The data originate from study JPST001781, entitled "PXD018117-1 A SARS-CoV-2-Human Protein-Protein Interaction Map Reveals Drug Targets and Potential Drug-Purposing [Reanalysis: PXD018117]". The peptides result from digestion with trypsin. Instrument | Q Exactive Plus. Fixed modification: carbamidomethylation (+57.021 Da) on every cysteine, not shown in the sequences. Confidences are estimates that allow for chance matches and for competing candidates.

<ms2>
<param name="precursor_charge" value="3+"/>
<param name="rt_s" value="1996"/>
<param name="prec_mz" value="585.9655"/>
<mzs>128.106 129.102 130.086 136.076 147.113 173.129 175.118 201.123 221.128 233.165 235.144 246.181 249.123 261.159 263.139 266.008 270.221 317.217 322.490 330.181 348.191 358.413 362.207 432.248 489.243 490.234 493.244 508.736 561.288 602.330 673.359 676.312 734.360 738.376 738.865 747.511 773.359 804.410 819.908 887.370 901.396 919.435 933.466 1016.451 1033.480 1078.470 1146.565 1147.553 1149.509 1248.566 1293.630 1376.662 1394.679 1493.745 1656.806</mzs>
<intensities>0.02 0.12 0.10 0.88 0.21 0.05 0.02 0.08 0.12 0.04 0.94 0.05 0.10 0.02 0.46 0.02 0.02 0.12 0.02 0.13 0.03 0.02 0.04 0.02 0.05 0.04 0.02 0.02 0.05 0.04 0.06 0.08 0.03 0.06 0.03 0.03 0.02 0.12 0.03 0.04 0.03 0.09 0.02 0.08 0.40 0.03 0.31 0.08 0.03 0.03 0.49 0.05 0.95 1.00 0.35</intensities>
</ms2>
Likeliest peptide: VYVTFLNDKDEDAVK [very strong]
Modified residues: none
Theoretical neutral mass: 1754.8727 Da
Intensity explained: 92%
Bond coverage: 14 of 14
Residues the ladder does not order: none
Explained peaks: y1 147.113 | y2 246.181 | y3 317.217 | y4 432.248 | y5 561.288 | y6 676.312 | y7 804.410 | y8 919.435 | y9 1033.480 | y10 1146.565 | y11 1293.630 | y12 1394.679 | y13 1493.745 | y14 1656.806 | b2 263.139 | b3 362.207 | y1-H2O 129.102 | y1-NH3 130.086 | y9-NH3 1016.451 | y12-H2O 1376.662 | y13-H2O++ 738.376 | y13-NH3++ 738.865 | y14-H2O++ 819.908 | a2 235.144 | int(VT-CO) 173.129 | int(VT) 201.123 | int(TF-CO) 221.128 | int(FL-CO) 233.165 | int(TF) 249.123 | int(FL) 261.159 | int(VTF-H2O) 330.181 | int(VTF) 348.191 | Imm-Y 136.076